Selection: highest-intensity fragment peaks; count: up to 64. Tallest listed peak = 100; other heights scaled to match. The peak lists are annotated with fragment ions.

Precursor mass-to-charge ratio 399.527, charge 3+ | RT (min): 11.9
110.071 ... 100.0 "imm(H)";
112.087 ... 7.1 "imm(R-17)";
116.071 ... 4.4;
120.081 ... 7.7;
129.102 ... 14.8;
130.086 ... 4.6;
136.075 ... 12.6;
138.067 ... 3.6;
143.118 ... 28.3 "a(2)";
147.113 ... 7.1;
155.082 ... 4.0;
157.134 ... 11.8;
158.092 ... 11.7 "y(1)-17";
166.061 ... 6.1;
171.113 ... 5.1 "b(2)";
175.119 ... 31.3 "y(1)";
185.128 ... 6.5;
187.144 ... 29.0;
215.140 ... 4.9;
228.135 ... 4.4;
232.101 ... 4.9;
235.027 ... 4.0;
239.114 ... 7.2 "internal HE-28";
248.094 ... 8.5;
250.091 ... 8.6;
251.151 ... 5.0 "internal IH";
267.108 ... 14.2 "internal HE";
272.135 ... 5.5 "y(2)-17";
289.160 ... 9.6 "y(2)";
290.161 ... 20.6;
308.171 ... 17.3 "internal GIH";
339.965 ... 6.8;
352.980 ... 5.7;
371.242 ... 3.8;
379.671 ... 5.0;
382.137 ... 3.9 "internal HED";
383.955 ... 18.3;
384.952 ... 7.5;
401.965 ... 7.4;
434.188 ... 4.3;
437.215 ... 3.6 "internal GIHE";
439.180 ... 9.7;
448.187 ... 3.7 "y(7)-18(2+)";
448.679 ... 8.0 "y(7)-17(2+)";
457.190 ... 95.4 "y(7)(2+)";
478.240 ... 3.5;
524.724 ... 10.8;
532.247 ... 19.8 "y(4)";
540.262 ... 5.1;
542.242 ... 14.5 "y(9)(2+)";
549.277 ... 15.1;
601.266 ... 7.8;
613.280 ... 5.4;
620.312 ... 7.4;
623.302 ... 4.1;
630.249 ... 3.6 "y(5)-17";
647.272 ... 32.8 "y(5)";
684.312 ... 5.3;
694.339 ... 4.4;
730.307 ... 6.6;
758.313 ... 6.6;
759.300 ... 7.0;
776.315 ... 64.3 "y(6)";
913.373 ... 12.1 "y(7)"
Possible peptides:
- LGIHEDS(fo)QNR (90%)
PTMs: formylation on S7
Formula: C48H77N17O19
Explained intensity: 61%
Bond coverage: 8 of 9

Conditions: Digest: trypsin. Precursors were fragmented using HCD; instrument: Q Exactive.